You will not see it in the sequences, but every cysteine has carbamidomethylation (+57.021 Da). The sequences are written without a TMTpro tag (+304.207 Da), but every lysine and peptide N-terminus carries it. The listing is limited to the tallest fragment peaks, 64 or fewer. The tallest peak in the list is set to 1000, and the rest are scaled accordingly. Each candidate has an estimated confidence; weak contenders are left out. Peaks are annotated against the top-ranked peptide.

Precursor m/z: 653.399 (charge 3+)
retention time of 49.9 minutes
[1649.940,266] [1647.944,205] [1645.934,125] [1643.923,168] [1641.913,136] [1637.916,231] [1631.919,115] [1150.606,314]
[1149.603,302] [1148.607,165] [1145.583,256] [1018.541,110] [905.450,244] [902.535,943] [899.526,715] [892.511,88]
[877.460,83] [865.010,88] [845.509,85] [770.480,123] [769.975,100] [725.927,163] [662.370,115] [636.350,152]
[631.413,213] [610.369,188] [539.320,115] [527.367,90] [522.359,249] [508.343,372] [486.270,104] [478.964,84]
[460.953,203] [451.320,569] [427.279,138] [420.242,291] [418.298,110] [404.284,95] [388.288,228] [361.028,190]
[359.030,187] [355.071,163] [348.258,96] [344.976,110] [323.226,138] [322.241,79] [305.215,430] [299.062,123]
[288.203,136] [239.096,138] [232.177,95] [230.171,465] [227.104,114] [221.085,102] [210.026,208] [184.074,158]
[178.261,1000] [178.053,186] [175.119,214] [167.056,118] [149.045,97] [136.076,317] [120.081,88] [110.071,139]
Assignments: 451.320: y1, 508.343: y2, 527.367: y4(2+), 769.975: y8(2+), 420.242: b1, 662.370: b3, 905.450: b5, 1018.541: b6, 725.927: b7(2+), 877.460: a5, 305.215: cleaved tag, 770.480: y8(2+) M+1
Rank 1: DLENEIKGK
Chance of being right: 99%
Alternative assignments: n/a
Mods: only the fixed ones
Formula: C68[13C]21H151N15[15N]6O26
Monoisotopic mass: 1957.1666 Da
Matched intensity: 20%
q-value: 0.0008
From protein: Nebulette (Nebl, Q0II04)
Position in protein: 380-388

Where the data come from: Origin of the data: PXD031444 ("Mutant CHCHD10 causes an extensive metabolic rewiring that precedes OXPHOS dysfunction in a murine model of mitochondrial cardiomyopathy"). Organism(s): Mus musculus. Conditions of this sample: material: heart. Enzymatic digestion was performed using trypsin. Data were collected with HCD fragmentation on Orbitrap Fusion Lumos.